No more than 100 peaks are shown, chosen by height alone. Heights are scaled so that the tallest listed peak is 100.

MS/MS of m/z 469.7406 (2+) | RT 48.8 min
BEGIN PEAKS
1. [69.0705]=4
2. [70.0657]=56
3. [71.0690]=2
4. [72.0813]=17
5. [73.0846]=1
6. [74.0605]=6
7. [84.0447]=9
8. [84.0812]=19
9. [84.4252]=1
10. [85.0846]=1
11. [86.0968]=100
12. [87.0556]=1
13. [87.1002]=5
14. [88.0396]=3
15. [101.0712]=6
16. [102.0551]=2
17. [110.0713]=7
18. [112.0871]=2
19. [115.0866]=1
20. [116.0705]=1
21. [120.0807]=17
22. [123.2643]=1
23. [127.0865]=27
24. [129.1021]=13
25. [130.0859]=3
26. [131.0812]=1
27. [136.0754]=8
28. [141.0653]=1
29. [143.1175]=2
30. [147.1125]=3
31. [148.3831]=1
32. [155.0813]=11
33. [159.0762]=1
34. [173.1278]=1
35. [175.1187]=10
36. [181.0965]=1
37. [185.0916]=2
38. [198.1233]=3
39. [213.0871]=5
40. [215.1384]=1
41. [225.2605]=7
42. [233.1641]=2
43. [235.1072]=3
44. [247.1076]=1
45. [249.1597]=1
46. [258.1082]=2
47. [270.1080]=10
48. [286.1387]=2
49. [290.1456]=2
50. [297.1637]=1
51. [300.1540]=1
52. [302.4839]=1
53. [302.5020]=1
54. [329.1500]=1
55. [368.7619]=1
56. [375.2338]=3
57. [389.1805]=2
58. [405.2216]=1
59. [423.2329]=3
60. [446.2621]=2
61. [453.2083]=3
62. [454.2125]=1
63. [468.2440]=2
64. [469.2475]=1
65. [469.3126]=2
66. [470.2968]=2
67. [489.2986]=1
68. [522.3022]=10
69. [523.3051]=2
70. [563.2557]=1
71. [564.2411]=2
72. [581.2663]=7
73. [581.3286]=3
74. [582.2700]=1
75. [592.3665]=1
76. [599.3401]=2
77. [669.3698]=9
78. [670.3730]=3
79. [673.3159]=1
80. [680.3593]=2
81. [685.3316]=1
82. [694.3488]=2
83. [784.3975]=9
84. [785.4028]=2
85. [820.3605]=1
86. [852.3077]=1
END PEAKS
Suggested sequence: GPDFFTRV, probability 95%
Modifications: none
Molecular formula: C44H63N11O12
Explained intensity: 40%
From protein: Azurocidin (AZU1, P20160)
Organism: Homo sapiens
Measured neutral mass: 937.467 Da
Cleavage: one end was not made by the enzyme
Order not fixed by the main ion series: G1-P2, T6-V8
Fragment annotation: 70.0657 [imm. P], 71.0690 [imm. P isotope], 72.0813 [imm. V], 73.0846 [imm. V isotope], 74.0605 [imm. T], 88.0396 [imm. D], 112.0871 [imm. R-NH3], 120.0807 [imm. F], 127.0865 [a2], 155.0813 [b2], 270.1080 [b3], 375.2338 [y3], 405.2216 [internal FTR], 522.3022 [y4], 523.3051 [y4 isotope], 564.2411 [b5], 669.3698 [y5], 670.3730 [y5 isotope], 784.3975 [y6], 785.4028 [y6 isotope]

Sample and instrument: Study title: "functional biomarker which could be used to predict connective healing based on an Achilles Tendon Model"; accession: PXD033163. The sample originates from Homo sapiens. Recorded for this sample: material: Achilles tendon biopsy; clinical group: acute Achilles tendon rupture; method: C18 nanoLC, Q Exactive HF, data-dependent HCD. Digested with trypsin. Fragment ions were generated by HCD.